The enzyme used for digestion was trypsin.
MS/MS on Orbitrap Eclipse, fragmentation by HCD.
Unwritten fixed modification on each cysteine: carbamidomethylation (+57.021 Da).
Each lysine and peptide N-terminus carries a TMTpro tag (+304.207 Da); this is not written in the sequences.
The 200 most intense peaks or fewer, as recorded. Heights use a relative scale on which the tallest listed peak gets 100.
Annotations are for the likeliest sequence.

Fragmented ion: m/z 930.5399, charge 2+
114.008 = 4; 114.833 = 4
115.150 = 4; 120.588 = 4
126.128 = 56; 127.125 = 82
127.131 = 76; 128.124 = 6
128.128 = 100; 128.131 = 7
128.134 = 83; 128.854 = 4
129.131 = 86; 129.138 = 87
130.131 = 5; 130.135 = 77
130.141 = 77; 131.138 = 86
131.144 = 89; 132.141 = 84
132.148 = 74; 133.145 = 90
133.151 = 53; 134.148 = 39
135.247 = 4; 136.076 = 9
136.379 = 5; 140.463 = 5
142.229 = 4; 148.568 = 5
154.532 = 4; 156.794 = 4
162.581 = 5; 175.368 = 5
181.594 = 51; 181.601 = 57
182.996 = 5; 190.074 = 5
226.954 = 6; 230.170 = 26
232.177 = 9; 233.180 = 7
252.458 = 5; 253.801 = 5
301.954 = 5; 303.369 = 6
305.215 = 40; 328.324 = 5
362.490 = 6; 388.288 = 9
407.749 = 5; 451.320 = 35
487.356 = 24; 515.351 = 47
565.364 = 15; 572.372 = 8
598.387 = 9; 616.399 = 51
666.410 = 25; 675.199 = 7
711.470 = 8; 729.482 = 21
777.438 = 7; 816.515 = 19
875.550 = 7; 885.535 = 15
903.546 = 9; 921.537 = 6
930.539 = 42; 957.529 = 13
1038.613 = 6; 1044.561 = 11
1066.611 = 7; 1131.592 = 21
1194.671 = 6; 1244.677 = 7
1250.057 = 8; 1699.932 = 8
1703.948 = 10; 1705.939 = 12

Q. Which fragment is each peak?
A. 451.320 y(1), 565.364 y(2), 666.410 y(3), 957.529 y(5), 1044.561 y(6), 1131.592 y(7), 1244.677 y(8), 515.351 b(2), 616.399 b(3), 729.482 b(4), 816.515 b(5), 903.546 b(6), 1066.611 b(7), 1194.671 b(8), 777.438 y(4)-NH3, 598.387 b(3)-H2O, 711.470 b(4)-H2O, 885.535 b(6)-H2O, 487.356 a(2), 875.550 a(6), 1038.613 a(7), 921.537 parent-H2O(2+), 930.539 parent(2+), 136.076 Imm-Y, 305.215 tag ion, 126.128 reporter, 127.125 reporter, 127.131 reporter, 128.124 reporter, 128.128 reporter, 128.131 reporter, 128.134 reporter, 129.131 reporter, 129.138 reporter, 130.131 reporter, 130.135 reporter, 130.141 reporter, 131.138 reporter, 131.144 reporter, 132.141 reporter, 132.148 reporter, 133.145 reporter, 133.151 reporter, 134.148 reporter

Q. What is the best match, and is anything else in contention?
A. PLTLSSYQTNK, 99%

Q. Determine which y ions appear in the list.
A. y1, y2, y3, y5, y6, y7 and y8.

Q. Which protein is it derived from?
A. Cystatin-B (Cstb, Q62426), residues 79 to 89.